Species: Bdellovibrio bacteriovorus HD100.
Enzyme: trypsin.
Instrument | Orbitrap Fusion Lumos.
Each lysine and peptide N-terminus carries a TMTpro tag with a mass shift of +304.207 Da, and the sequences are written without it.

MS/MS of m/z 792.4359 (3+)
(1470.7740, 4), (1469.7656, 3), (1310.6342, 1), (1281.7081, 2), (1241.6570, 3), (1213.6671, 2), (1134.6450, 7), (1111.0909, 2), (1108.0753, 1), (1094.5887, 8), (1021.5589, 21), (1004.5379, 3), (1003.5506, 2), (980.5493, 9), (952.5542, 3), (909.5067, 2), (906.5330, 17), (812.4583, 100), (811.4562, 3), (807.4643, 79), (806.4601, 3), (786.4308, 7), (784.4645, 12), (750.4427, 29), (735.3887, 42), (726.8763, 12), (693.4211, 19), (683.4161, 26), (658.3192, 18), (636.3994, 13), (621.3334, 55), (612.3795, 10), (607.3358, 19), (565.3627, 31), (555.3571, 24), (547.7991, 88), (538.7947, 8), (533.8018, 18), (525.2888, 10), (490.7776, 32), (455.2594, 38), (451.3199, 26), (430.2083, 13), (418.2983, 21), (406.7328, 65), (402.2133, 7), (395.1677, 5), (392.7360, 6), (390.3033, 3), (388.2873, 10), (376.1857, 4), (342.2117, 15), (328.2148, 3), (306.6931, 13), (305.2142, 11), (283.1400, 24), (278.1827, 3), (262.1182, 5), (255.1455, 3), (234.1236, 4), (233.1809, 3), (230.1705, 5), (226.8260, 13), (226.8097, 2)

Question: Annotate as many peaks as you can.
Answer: 234.12 internal NF-CO, 262.12 internal NF, 278.18 b2^2, 283.14 internal PAN, 305.21 tag ion, 306.69 b3^2, 342.21 b4^2, 376.19 internal FLD, 390.30 a1, 395.17 internal HGAE, 406.73 b5^2, 418.30 b1, 430.21 internal PANF, 451.32 y1, 455.26 b6^2, 490.78 b7^2, 538.79 b8-H2O^2, 547.80 b8^2, 555.36 b2, 565.36 y2, 612.38 b3, 621.33 b9^2, 636.40 y3, 658.32 internal PANFLD, 683.42 b4, 693.42 y4, 726.88 b11-NH3^2, 735.39 b11^2, 750.44 y5, 784.46 a5, 786.43 parent-H2O^3, 807.46 y6, 812.46 b5, 906.53 y7, 909.51 b6, 952.55 a7, 980.55 b7, 1003.55 y8-H2O, 1004.54 y8-NH3, 1021.56 y8, 1094.59 b8, 1134.65 y9, 1213.67 a9, 1241.66 b9, 1281.71 y10, 1469.77 b11, 1470.77 b11+i

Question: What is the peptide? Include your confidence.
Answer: LHGAEPANFLDVGGGANK
Conf.: 99%
Alternative assignments: none found